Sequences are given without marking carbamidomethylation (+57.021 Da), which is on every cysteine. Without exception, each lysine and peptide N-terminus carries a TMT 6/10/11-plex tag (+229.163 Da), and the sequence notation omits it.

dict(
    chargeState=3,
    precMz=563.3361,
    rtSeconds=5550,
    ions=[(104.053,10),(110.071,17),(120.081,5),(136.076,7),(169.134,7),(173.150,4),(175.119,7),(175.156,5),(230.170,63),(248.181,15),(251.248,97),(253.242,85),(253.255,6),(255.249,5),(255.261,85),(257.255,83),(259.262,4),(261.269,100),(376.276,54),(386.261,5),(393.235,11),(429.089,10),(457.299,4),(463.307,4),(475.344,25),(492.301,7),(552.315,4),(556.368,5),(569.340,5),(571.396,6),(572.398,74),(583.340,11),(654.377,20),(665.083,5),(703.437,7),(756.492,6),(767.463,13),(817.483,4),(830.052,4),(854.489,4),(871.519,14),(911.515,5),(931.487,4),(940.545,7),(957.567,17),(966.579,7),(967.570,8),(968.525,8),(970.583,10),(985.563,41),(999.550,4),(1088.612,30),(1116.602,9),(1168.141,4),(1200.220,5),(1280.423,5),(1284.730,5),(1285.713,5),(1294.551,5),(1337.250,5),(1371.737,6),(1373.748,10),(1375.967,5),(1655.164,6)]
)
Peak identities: 376.276 [y1 +K]; 475.344 [y2 +V]; 572.398 [y3 +P]; 703.437 [y4 +M]; 817.483 [y5 +N]; 871.519 [b6]; 985.563 [b7 +N]; 1116.602 [b8 +M]; 583.340 [b3-NH3]; 654.377 [b4-NH3]; 767.463 [b5-NH3]; 854.489 [b6-NH3]; 957.567 [a7]; 1088.612 [a8]; 104.053 [Imm-M]; 230.170 [intact tag]
Leading candidate: DRVALSNMPVK
Assignment confidence: very strong
Monoisotopic mass: 1686.9857 Da | Matched intensity: 35% | From protein: Aminopeptidase (MGAL_10B019629, A0A8B6D196) | Position in protein: 236-246 | Neutral mass: 1686.986 Da | Stretches of unproven order: D1-S6

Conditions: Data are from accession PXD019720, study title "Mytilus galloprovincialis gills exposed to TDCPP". The sample originates from Mytilus galloprovincialis. Recorded for this sample: run type: fraction series; material: gills; mixed conditions: control, solvent control (acetone) and TDCPP 10 µg/L at 7 and 28 days; extract: high pH reversed-phase peptide fraction; fraction: fraction 6. Enzyme used for proteolysis: trypsin. Instrument used: LTQ Orbitrap Elite.